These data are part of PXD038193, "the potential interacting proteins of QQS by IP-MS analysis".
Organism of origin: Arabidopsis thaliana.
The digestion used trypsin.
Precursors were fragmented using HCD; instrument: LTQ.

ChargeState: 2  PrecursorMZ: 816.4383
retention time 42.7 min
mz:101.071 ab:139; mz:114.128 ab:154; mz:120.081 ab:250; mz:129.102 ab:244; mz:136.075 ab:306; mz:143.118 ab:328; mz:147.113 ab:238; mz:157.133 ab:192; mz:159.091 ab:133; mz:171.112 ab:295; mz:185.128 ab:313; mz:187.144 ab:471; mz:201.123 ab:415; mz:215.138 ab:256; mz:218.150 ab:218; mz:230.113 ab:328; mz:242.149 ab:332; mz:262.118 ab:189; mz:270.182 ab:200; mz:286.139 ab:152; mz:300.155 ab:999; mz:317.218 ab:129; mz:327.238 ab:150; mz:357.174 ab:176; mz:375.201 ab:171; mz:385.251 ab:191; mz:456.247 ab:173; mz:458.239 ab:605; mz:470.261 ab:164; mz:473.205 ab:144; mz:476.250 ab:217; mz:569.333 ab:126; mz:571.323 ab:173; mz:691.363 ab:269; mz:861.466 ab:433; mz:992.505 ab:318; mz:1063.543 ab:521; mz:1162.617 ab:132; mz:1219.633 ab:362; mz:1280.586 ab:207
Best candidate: LADIGVAMGISGTEVAK (almost certain, 99%)
PTMs: none
Molecular formula: C70H122N18O24S
Bond coverage: 11 of 16
Observed mass: 1630.862 Da
Marked peaks: {"147.113": "y1", "218.150": "y2", "317.218": "y3", "691.363": "y7", "861.466": "y9", "992.505": "y10", "1063.543": "y11", "1162.617": "y12", "1219.633": "y13", "185.128": "b2", "300.155": "b3", "470.261": "b5", "569.333": "b6", "129.102": "y1-H2O", "201.123": "y2-NH3", "157.133": "a2", "143.118": "int. IG-CO", "171.112": "int. IG", "270.182": "int. IGV", "286.139": "int. DIG", "357.174": "int. ADIG"}